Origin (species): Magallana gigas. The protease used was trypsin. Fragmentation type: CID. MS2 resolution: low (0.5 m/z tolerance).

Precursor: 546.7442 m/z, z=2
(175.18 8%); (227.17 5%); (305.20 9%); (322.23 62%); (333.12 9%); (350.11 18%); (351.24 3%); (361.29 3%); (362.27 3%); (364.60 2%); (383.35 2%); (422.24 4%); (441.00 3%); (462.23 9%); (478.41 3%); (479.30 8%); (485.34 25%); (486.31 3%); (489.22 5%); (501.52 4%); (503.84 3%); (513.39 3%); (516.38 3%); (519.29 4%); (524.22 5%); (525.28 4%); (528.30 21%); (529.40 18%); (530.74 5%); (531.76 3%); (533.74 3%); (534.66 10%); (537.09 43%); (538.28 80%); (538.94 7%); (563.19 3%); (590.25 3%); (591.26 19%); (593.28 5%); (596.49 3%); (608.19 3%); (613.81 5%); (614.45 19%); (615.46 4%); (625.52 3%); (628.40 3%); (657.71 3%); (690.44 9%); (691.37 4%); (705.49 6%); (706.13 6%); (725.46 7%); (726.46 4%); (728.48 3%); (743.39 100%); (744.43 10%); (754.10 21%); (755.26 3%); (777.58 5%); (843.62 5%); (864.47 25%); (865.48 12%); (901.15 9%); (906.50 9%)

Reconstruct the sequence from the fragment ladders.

Charge 2+ and m/z 546.7442 put the neutral mass of the precursor at 1091.474 Da.

Series: y; read from: C-terminus; start: water plus a proton (19.018):
y1 175.18: +156.16 = R
y3 485.34: +310.16 = possibly F + Y, or M(+15.99) + Y (order not shown)
y4 614.45: +129.11 = E
y5 743.39: +128.94 = E
y6 906.50: +163.11 = Y
From the last y ion to the whole peptide (MH+): 185.98 = W

Start at 1.007 (a proton) and follow the b series from the N-terminus:
b2 350.11: +349.10 = possibly W + Y (order not shown)
b3 479.30: +129.19 = E

Together the steps give WYEE[gap 310.16]R, with each open stretch written as its mass.

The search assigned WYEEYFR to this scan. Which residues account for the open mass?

310.16: YF, 310.132 by calculation
The whole peptide comes to 1091.471 Da, against 1091.474 measured.

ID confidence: firm
Matched peaks: 175.18 (y1) | 305.20 (y2-NH3) | 322.23 (y2 or a2) | 350.11 (b2) | 351.24 (b2 iso1) | 462.23 (b3-NH3) | 479.30 (b3) | 485.34 (y3) | 486.31 (y3 iso1) | 590.25 (b4-H2O) | 614.45 (y4) | 615.46 (y4 iso1) | 725.46 (y5-H2O) | 743.39 (y5) | 744.43 (y5 iso1) | 906.50 (y6)